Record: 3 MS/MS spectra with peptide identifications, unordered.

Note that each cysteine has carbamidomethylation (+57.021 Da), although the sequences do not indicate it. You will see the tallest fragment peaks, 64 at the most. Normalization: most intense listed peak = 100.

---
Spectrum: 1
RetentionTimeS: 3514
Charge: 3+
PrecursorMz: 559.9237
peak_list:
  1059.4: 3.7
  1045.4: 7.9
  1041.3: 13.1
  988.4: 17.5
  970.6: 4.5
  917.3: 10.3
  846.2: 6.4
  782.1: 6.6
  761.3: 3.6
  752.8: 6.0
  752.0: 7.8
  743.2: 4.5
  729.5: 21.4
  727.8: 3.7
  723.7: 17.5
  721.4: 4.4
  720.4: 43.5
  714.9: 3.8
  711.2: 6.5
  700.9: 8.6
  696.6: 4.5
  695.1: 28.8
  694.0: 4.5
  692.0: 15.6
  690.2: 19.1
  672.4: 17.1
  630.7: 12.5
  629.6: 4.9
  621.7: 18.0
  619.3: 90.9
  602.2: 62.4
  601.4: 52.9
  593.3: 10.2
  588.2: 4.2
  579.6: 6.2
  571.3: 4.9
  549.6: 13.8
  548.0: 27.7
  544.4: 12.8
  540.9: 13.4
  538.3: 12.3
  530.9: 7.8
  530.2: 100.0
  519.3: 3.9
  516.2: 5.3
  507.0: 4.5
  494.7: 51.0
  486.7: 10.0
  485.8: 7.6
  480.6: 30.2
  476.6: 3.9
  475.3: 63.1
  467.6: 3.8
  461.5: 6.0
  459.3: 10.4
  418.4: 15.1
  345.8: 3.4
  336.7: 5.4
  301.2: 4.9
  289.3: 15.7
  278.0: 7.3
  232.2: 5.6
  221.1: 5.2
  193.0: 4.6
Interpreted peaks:
m/z 193.0: a2
m/z 221.1: b2
m/z 232.2: y2
m/z 278.0: b3
m/z 289.3: y3
m/z 345.8: y8^2
m/z 418.4: y4
m/z 459.3: b12^2
m/z 475.3: y5
m/z 494.7: b13^2
m/z 516.2: y13^2
m/z 519.3: b6
m/z 530.2: b14^2
m/z 593.3: b16-18^2
m/z 602.2: b16^2
m/z 619.3: y7
m/z 621.7: b17-18^2
m/z 630.7: b17^2
m/z 672.4: y8-18
m/z 690.2: y8
m/z 692.0: y18-18^2
m/z 700.9: y18^2
m/z 720.4: y19-18^2
m/z 723.7: b19^2
m/z 729.5: y19^2
m/z 761.3: y9
m/z 917.3: b12
m/z 988.4: b13
m/z 1059.4: b14
Peptide call: GYGPGSGAGAAAAAGSGEGGR
Confidence: 99%
Mods: none | Calculated monoisotopic mass: 1676.7503 Da | Taxon: Nephila pilipes

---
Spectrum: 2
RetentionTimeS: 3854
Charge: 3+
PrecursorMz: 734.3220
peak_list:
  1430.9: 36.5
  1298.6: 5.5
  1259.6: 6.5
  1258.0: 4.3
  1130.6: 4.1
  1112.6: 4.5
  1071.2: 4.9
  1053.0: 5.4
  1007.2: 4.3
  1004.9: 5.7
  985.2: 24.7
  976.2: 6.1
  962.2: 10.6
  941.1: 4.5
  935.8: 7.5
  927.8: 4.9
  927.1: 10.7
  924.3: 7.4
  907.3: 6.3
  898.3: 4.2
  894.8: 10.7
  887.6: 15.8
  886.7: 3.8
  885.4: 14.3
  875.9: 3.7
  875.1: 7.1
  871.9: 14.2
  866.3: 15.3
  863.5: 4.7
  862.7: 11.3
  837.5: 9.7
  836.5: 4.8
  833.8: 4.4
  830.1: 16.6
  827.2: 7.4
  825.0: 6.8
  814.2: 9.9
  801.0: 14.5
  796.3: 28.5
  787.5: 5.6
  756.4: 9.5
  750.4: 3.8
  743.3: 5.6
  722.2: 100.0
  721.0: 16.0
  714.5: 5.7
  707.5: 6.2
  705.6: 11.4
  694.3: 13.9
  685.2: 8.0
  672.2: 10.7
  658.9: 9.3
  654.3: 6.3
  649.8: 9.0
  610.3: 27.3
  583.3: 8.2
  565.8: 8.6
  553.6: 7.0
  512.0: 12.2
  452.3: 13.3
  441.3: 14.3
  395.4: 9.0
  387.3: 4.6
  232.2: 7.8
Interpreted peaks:
m/z 232.2: y2
m/z 387.3: y7^2
m/z 395.4: y3
m/z 441.3: b6-18
m/z 452.3: y4
m/z 565.8: y12^2
m/z 583.3: b8-18
m/z 610.3: y6
m/z 654.3: b9-18
m/z 658.9: y14^2
m/z 672.2: b9
m/z 694.3: y15^2
m/z 721.0: y16-18^2
m/z 743.3: b10
m/z 756.4: y7-17 or y17-18^2
m/z 787.5: b20-18^2
m/z 796.3: b20^2 or b11-18
m/z 801.0: y18^2
m/z 814.2: b11
m/z 825.0: b21^2
m/z 830.1: y8
m/z 836.5: y19^2
m/z 866.3: b22-18^2
m/z 871.9: y20^2
m/z 885.4: b12
m/z 887.6: y9
m/z 894.8: b23-18^2
m/z 907.3: y21^2
m/z 927.1: y22-18^2
m/z 935.8: y22^2
m/z 1004.9: b25-18^2
m/z 1112.6: y12-18
m/z 1130.6: y12
m/z 1259.6: y13
m/z 1298.6: y14-18
Peptide call: EGGSGAAAAAAAGEGGEGGYGTGYGR
Confidence: 99%
Mods: none | Calculated monoisotopic mass: 2199.9417 Da | Taxon: Nephila pilipes

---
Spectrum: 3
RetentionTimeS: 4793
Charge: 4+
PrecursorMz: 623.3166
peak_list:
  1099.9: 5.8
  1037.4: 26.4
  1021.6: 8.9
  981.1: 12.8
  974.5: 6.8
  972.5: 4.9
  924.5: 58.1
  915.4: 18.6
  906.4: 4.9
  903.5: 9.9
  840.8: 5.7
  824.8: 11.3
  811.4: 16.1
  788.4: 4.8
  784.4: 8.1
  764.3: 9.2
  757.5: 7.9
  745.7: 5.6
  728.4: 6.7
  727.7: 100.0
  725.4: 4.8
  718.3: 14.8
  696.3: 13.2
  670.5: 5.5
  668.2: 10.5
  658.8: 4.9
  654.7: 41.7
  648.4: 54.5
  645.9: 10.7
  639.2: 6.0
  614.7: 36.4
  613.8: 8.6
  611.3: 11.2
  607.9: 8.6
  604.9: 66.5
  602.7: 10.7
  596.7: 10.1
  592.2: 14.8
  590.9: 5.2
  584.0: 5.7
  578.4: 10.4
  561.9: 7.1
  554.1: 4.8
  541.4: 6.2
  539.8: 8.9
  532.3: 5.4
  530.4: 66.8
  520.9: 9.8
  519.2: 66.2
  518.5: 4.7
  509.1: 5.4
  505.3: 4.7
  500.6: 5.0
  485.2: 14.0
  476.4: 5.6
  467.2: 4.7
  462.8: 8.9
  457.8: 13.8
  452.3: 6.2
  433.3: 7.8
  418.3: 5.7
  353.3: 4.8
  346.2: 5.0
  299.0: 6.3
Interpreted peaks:
m/z 346.2: y4
m/z 433.3: y5
m/z 462.8: b12^2
m/z 530.4: y6
m/z 578.4: y14^2
m/z 611.3: b15^2
m/z 668.2: b17^2
m/z 725.4: b19^2
m/z 727.7: y18^2
m/z 757.5: y8
m/z 784.4: y19^2
m/z 924.5: b12 or b24^2
m/z 981.1: b25^2
Peptide call: IPSGGGGGGGLNIPSGGGGGGGLNIPSGGGR
Confidence: 90%
Mods: none | Calculated monoisotopic mass: 2489.2371 Da | Taxon: Nephila pilipes

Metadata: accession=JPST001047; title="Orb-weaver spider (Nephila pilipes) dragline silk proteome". Sampled organism(s): Nephila pilipes. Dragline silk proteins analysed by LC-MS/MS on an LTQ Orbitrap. Recorded for this sample: material: dragline silk. The digesting enzyme was trypsin. The mass spectrometer used for acquisition was LTQ Orbitrap. Fragments were measured at unit resolution, so match them within 0.5 m/z.